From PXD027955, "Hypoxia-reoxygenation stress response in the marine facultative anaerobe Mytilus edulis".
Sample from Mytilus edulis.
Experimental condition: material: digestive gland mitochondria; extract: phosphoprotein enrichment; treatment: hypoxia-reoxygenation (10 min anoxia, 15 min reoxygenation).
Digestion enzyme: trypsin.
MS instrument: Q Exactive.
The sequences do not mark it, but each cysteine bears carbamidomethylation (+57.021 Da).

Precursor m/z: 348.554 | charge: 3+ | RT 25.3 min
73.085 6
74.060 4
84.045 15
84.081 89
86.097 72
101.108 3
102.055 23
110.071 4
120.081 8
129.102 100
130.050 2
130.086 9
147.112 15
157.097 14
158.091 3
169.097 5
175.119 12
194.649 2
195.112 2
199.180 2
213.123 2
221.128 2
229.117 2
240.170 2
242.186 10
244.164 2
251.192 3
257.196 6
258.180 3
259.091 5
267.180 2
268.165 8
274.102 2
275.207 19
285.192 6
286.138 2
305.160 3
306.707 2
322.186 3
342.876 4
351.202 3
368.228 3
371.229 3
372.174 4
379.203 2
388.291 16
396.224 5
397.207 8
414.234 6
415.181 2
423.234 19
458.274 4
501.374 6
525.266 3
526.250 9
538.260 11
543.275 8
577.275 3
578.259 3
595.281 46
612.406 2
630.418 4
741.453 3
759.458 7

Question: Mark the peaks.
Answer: 74.060 y1^2+, 84.045 E-18 immonium, 84.081 K-17 immonium, 86.097 L/I immonium, 101.108 a1, 102.055 E immonium, 129.102 y1-18, 130.086 y1-17, 147.112 y1, 169.097 b2-17, 194.649 y3^2+, 251.192 y4^2+, 257.196 a3, 258.180 y2-17, 267.180 b3-18, 268.165 b3-17, 275.207 y2, 285.192 b3, 286.138 GVE internal, 306.707 y5-18^2+, 342.876 precursor-17^3+, 371.229 y6-18^2+, 372.174 EEI internal, 388.291 y3, 396.224 b4-18, 397.207 b4-17, 414.234 b4, 415.181 GVEE internal, 458.274 y8^2+, 501.374 y4, 525.266 b5-18, 526.250 b5-17, 543.275 b5, 612.406 y5-18, 630.418 y5, 741.453 y6-18, 759.458 y6

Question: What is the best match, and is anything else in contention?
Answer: KGVEEIIKK
How sure: 99%